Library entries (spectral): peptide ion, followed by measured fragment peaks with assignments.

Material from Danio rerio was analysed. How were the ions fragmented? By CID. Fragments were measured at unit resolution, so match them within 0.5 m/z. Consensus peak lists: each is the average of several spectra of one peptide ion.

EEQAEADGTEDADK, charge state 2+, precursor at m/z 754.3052
241.00 8 b2-H2O
262.00 6
312.00 7
369.20 50 b3-H2O
370.00 10
387.20 8 b3
439.20 10
440.20 32 b4-H2O
441.20 6
448.20 14 y4
498.60 6
569.20 24 b5-H2O
570.20 7
571.20 6
577.20 11 y5
578.20 7
587.20 7 b5
607.80 9
616.20 9
616.80 10
617.40 6
625.20 8 y12^2
626.20 6
640.20 15 b6-H2O
640.80 11
641.20 7
658.20 10 b6
678.40 7 y6
679.20 8
717.40 6 y7-H2O
718.20 19
721.00 42
727.40 7
727.80 12
734.00 14
734.80 36
735.40 54 y7
736.40 38
736.80 25
737.40 11
737.80 14
743.60 25
745.20 31 prec-H2O^2
745.80 12
746.80 14
831.80 7
832.40 8 y8-H2O
850.40 50 y8
851.40 20 y8 13C
852.20 9
903.40 10 y9-H2O or a9
904.40 8
921.40 100 y9
922.40 42 y9 13C
923.40 17
1024.40 7
1032.40 7
1049.40 11
1050.60 18 y10
1051.40 18
1121.40 15 y11
1122.40 8 y11 13C
1123.00 6
1228.60 10
Confidence: near certain, 99%